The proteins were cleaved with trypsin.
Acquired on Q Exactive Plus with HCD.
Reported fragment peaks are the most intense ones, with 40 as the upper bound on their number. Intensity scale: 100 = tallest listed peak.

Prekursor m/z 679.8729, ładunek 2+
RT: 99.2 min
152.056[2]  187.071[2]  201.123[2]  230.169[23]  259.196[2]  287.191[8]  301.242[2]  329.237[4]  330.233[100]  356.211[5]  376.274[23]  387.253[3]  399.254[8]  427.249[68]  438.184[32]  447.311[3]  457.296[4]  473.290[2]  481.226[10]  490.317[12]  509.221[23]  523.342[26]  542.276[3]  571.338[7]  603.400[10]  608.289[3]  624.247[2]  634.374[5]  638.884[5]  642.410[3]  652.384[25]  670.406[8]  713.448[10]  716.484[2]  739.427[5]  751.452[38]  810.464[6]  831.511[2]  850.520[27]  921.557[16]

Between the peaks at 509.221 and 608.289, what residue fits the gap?
The observed gap, 99.068, agrees with the residue mass of valine (V), 99.068.

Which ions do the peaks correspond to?
y1 +K[+229.1629] = 376.274, y2 +F = 523.342, y3 +E = 652.384, y4 +V = 751.452, y5 +V = 850.520, y6 +A = 921.557, b1 +[+229.1629]-G = 287.191, b2 +C[+47.9847] = 438.184, b3 +A = 509.221, b4 +V = 608.289, y3-H2O = 634.374, a1 = 259.196, a3 = 481.226, tag ion = 230.169

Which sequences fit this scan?
[+229.1629]-GC[+47.9847]AVVEFK[+229.1629]
Certainty: fairly high, 90%